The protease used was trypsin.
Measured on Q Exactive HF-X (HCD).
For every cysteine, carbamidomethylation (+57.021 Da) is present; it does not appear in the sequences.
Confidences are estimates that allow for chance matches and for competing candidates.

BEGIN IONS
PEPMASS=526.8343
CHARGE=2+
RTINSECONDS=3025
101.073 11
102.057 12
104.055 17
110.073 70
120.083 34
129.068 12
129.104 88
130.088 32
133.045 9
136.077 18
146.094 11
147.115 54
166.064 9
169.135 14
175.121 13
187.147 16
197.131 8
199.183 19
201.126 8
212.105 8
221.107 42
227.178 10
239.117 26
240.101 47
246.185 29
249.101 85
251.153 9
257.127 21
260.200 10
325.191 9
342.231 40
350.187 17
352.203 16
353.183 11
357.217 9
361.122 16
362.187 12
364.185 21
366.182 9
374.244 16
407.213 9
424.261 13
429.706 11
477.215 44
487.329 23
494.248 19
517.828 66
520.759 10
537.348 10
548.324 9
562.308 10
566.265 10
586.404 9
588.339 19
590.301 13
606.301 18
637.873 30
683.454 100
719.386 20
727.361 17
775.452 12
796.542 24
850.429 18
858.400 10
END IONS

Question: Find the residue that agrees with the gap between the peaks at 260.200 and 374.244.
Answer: Gap: 114.044 | Match: asparagine (N) | Residue mass: 114.043

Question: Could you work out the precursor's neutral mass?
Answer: M = (m/z − 1.00728) × 2 = 1051.654 Da.

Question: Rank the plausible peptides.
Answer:
- QQLPVLNLK, 99%

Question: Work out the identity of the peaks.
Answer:
a1	101.07
y1-18	129.10
y1-17	130.09
y1	147.12
b2-18	239.12
b2-17	240.10
b2	257.13
y2	260.20
y6(2+)	342.23
b3-18	352.20
b3-17	353.18
y3-17	357.22
y3	374.24
int PVLN	424.26
y4	487.33
p-18(2+)	517.83
int PVLNL	537.35
b5-18	548.32
y5	586.40
y6	683.45
b7-18	775.45
y7	796.54

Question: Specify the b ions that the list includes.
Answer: b2.

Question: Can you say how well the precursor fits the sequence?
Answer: Calc. m/z 526.8268, error +14.3 ppm.

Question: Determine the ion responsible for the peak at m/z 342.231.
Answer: Identity of m/z 342.231: y6(2+) - the last 6 residues (PVLNLK), charge 2+.